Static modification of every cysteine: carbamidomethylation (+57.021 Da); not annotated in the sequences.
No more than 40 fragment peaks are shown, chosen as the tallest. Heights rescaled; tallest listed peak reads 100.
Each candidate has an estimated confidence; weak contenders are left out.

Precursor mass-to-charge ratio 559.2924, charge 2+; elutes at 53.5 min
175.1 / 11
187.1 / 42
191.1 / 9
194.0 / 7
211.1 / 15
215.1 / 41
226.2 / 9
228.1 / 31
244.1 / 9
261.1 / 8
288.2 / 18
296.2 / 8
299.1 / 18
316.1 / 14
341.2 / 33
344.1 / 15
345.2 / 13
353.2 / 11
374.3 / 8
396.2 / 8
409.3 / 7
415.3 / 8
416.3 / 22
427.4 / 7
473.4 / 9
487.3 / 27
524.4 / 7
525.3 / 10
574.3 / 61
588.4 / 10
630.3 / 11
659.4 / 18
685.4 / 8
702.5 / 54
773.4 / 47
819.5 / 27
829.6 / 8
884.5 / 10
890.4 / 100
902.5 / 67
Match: VQACADVLNK
Probability: 0.99
Modified residues: only the fixed ones; Molecular formula: C46H80N14O16S; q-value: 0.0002; Order taken from the database: V1-Q2, N9-K10
Fragment matches:
mz,ion
261.1,y2
374.3,y3
473.4,y4
588.4,y5
659.4,y6
819.5,y7
890.4,y8
228.1,b2
299.1,b3
244.1,y2-NH3
211.1,b2-NH3

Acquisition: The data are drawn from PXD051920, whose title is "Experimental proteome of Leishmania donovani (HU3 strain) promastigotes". The analysed material came from Leishmania donovani. Sample conditions: strain: HU3; material: promastigote cells; time: mid-logarithmic growth phase; medium: RPMI with 10% fetal bovine serum and hemin. The proteins had been digested by trypsin. The spectra were recorded on LTQ Orbitrap Velos. Low-resolution MS/MS; allow 0.5 m/z on fragment masses.